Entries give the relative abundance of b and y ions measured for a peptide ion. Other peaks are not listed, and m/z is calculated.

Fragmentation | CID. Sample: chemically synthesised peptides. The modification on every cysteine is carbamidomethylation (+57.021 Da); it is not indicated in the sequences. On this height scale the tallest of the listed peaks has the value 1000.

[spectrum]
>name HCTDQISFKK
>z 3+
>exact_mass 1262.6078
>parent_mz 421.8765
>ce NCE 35
#M/Z	abundance	label
138.108	4	y2++
147.113	36	y1
200.076	2	b3++
211.642	7	y3++
255.158	109	y4++
257.589	27	b4++
275.208	27	y2
298.097	61	b2
311.700	84	y5++
321.619	73	b5++
375.729	208	y6++
378.161	42	b6++
399.145	53	b3
422.276	2	y3
433.243	4	y7++
483.766	61	y8++
495.211	5	b8++
509.308	1000	y4
514.171	452	b4
559.258	29	b9++
563.782	222	y9++
622.392	211	y5
642.230	646	b5
750.451	30	y6
755.314	59	b6
842.346	7	b7
865.478	3	y7
989.415	23	b8

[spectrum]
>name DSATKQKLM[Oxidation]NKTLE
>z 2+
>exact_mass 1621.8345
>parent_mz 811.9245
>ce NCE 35
#M/Z	abundance	label
261.145	4	y2
274.103	6	b3
362.192	10	y3
375.151	52	b4
380.203	14	b7++
490.287	35	y4
496.776	8	y8++
503.246	24	b5
510.263	21	b9++
560.805	9	y9++
567.285	19	b10++
604.330	59	y5
624.853	43	y10++
631.305	349	b6
631.332	349	b11++
675.376	40	y11++
681.856	175	b12++
710.895	47	y12++
738.398	1000	b13++
751.365	69	y6
754.411	408	y13++
759.400	96	b7
864.450	67	y7
872.484	62	b8
992.544	84	y8
1019.519	60	b9
1120.603	63	y9
1133.562	32	b10
1248.698	22	y10
1261.657	29	b11
1349.746	5	y11
1362.705	2	b12
1420.783	1	y12
1475.789	3	b13

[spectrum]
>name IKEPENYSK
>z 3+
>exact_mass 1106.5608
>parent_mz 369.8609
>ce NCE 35
#M/Z	abundance	label
117.576	2	y2++
147.113	54	y1
186.118	9	b3++
199.108	39	y3++
234.145	77	y2
242.186	90	b2
256.129	47	y4++
299.166	138	b5++
320.650	28	y5++
356.187	55	b6++
397.208	129	y3
433.698	80	y7++
437.719	20	b7++
468.282	25	b4
481.235	58	b8++
497.746	1000	y8++
511.251	187	y4
597.324	31	b5
640.294	39	y5
711.367	8	b6
737.346	8	y6
866.389	4	y7

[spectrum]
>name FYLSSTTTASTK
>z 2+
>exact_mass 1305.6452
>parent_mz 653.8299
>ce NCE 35
#M/Z	abundance	label
248.160	16	y2
311.139	547	b2
335.193	69	y3
406.230	42	y4
424.223	247	b3
442.222	2	y9++
498.764	55	y10++
507.277	68	y5
511.255	114	b4
580.296	79	y11++
598.287	51	b5
608.325	138	y6
699.335	34	b6
709.373	195	y7
796.405	321	y8
800.383	16	b7
883.437	862	y9
901.430	20	b8
972.467	40	b9
996.521	1000	y10
1059.499	19	b10
1159.584	15	y11
1160.547	15	b11

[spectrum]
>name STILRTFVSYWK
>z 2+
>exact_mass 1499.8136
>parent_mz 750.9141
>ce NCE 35
#M/Z	abundance	label
302.171	8	b3
333.192	299	y2
410.240	6	b7++
415.216	13	y6++
415.255	13	b4
459.774	4	b8++
496.255	110	y3
503.290	20	b9++
543.790	21	y8++
571.356	66	b5
583.287	374	y4
584.822	22	b10++
600.332	35	y9++
656.874	82	y10++
672.404	45	b6
677.861	114	b11++
682.356	90	y5
707.398	41	y11++
819.472	99	b7
829.424	42	y6
918.541	620	b8
930.472	101	y7
1005.573	300	b9
1086.573	49	y8
1168.636	1000	b10
1199.657	54	y9
1312.741	17	y10
1354.715	510	b11

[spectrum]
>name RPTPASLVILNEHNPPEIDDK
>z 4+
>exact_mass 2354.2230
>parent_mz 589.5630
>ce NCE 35
#M/Z	abundance	label
178.108	2	b3++
189.087	1	y3++
226.634	9	b4++
254.161	32	b2
262.140	49	y2
262.153	49	b5++
305.669	25	b6++
310.150	1	y5++
355.209	20	b3
355.505	20	y9+++
358.677	7	y6++
362.211	230	b7++
377.167	10	y3
407.203	111	y7++
411.745	1000	b8++
436.534	3	y11+++
452.262	10	b4
464.225	17	y8++
468.287	496	b9++
474.228	50	y12+++
490.251	23	y4
511.923	174	y13+++
514.951	26	b14+++
523.299	70	b5
524.829	328	b10++
532.754	72	y9++
547.302	57	b15+++
579.653	20	b16+++
581.851	86	b11++
610.331	166	b6
611.651	73	y16+++
619.293	13	y5
622.667	35	b17+++
635.330	2	y17+++
646.372	69	b12++
660.362	51	b18+++
667.681	19	y18+++
714.902	15	b13++
716.346	129	y6
723.415	594	b7
733.715	7	y20+++
813.399	66	y7
820.449	29	b15++
822.483	370	b8
868.976	1	b16++
873.457	33	y15++
916.973	24	y16++
927.442	13	y8
933.497	32	b17++
935.567	81	b9
952.492	7	y17++
1047.553	5	b19++
1048.651	6	b10
1051.542	1	y19++
1064.501	3	y9
1193.543	1	y10

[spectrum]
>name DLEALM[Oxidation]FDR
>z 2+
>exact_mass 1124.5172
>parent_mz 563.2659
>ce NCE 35
#M/Z	abundance	label
175.119	42	y1
229.118	336	b2
290.146	156	y2
349.171	25	y5++
358.161	347	b3
384.689	24	y6++
429.198	435	b4
437.214	495	y3
449.210	435	y7++
505.752	42	y8++
542.282	468	b5
584.250	782	y4
689.317	252	b6
697.334	632	y5
768.371	1000	y6
836.386	140	b7
897.413	714	y7
951.413	117	b8